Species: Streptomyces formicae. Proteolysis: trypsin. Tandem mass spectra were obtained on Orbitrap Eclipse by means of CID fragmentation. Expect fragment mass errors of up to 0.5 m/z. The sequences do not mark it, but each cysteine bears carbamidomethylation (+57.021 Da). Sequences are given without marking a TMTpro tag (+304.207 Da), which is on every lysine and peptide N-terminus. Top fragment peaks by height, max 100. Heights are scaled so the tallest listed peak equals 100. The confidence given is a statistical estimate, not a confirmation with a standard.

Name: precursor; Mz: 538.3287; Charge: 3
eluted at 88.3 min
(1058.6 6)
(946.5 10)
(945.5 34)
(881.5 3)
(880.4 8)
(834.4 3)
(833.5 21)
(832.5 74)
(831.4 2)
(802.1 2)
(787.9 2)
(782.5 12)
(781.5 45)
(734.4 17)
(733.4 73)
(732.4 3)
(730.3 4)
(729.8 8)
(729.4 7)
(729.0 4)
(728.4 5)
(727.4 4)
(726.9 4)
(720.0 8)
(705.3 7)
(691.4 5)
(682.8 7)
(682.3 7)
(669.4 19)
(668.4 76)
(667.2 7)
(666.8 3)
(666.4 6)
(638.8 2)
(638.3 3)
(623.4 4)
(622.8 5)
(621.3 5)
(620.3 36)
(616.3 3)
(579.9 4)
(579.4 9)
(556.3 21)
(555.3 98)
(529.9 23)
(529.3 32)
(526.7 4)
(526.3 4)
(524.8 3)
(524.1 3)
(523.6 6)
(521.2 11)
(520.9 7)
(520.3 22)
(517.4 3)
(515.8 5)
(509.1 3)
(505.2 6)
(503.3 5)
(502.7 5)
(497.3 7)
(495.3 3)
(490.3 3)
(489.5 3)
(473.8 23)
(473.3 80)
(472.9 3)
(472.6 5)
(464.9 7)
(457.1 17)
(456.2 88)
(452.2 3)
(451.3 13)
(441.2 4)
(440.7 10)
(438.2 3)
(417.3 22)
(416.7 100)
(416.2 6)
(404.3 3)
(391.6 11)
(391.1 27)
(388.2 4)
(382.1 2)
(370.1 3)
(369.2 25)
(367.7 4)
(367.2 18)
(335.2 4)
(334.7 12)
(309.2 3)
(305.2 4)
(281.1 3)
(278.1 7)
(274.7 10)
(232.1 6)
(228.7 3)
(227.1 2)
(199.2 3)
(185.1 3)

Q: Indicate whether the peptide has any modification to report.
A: No, none to report.

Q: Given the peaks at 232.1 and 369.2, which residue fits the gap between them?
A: The difference is 137.1, which corresponds to histidine (H), residue mass 137.1.

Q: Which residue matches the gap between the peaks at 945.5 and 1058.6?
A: The residue mass of leucine or isoleucine (L/I) is 113.1, which matches the gap of 113.1.

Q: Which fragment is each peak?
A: y2 = 232.1 | y3 = 369.2 | y4 = 456.2 | y5 = 555.3 | y6 = 668.4 | y6++ = 334.7 | y7 = 781.5 | y7++ = 391.1 | y8++ = 440.7 | y9++ = 497.3 | b1 = 404.3 | b3 = 620.3 | b4 = 733.4 | b4++ = 367.2 | b5 = 832.5 | b5++ = 416.7 | b6 = 945.5 | b6++ = 473.8 | b7 = 1058.6 | b7++ = 529.9 | b8++ = 579.4 | b10++ = 691.4 | y4-H2O = 438.2 | y3 iso1 = 370.1 | y4 iso1 = 457.1 | y5 iso1 = 556.3 | b3 iso1 = 621.3 | y6 iso1 = 669.4 | b4 iso1 = 734.4 | y7 iso1 = 782.5 | b5 iso1 = 833.5 | b6 iso1 = 946.5

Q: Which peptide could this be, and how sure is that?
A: VSEIVLLVSHGR
Estimated confidence: 99%
Other candidates: none

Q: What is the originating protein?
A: Type II/IV secretion system ATP hydrolase TadA/VirB11/CpaF, TadA subfamily (KY5_5140, A0A291QF25), residues 368 to 379.

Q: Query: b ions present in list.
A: b1, b3, b4, b5, b6, b7, b8 and b10.